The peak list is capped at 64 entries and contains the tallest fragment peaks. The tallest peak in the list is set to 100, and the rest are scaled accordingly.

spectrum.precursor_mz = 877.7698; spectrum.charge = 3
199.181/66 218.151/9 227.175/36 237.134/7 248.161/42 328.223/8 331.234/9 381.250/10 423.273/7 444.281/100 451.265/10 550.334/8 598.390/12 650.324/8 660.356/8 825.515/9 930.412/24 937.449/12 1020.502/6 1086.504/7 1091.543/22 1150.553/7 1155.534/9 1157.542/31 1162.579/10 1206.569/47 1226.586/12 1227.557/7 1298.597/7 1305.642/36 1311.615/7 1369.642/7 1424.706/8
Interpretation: LITAYHEGGHALAAAAM(ox)NYTDPVTK [90%]
Elemental formula: C116H179N31O37S
Monoisotopic mass: 2630.2799 Da
Mass error: +2.9 ppm
From protein: ATP-dependent zinc metalloprotease FtsH (ftsH, A0ACD4B7K3)
Position in protein: 421-445
Order not fixed by the main ion series: A4-A11, L12-A15, A16-Y19, T20-D21, P22-V23, T24-K25
Assigned peaks:
| m/z | ion |
|---|---|
| 248.161 | y2 |
| 444.281 | y4 |
| 660.356 | y6 |
| 1155.534 | y10 |
| 227.175 | b2 |
| 328.223 | b3 |
| 1150.553 | b11 |
| 1020.502 | y9-CH4SO |
| 1162.579 | y11-CH4SO |
| 381.250 | b4-H2O |
| 199.181 | a2 |
Probably mixed in: VTLHVDDAGVVGPYASR [z=2] - b4 451.265, b5 550.334, y6 650.324, y11 1091.543, y12 1206.569, y13 1305.642

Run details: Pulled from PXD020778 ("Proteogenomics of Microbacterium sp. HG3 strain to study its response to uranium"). Sample from Microbacterium sp. The sample: strain: HG3. For digestion, trypsin was used. Instrument of acquisition: Q Exactive HF.